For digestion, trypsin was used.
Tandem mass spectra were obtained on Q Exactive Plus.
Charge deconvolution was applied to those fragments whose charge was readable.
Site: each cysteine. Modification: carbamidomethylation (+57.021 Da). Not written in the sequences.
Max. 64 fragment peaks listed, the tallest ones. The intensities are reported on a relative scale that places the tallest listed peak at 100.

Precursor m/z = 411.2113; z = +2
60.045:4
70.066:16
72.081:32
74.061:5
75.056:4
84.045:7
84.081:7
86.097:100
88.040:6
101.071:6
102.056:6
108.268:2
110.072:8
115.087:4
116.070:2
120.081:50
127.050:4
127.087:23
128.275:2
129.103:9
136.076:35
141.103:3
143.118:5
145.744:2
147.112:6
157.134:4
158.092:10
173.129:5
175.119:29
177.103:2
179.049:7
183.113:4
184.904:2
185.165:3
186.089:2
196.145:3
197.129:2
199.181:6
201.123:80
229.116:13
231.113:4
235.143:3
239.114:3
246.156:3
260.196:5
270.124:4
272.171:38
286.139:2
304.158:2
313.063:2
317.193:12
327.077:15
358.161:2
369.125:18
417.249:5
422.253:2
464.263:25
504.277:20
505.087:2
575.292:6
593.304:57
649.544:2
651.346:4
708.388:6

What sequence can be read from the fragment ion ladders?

A precursor at m/z 411.2113 with charge 2+ means a neutral mass of 820.408 Da.

The y ions, taken from the C-terminus, build up from water plus a proton (19.018):
y1 175.119: +156.101 = R
y2 246.156: +71.037 = A
y3 317.193: +71.037 = A
y4 464.263: +147.070 = F
y5 593.304: +129.041 = E
Gap between the last y ion and the whole peptide (MH+): 228.11 = possibly D + L/I, or E + V, or M + P

The b ions, taken from the N-terminus, build up from a proton (1.007):
b2 229.116: +228.109 = possibly D + L/I, or E + V, or M + P
b3 358.161: +129.045 = E

So far the sequence reads [gap 228.109]EFAAR, with masses in place of the unread parts.

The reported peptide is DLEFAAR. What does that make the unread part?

228.109: DL, 228.111 by calculation
The whole peptide comes to 820.408 Da, against 820.408 measured.

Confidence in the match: very likely, 95%
Marked peaks:
y1: 175.119
y2: 246.156
y3: 317.193
y4: 464.263
y5: 593.304
b2: 229.116
b3: 358.161
y1-NH3: 158.092
y5-H2O: 575.292
a1: 88.040
a2: 201.123
immonium E-H2O: 84.045
immonium L/I: 86.097
immonium E: 102.056
immonium F: 120.081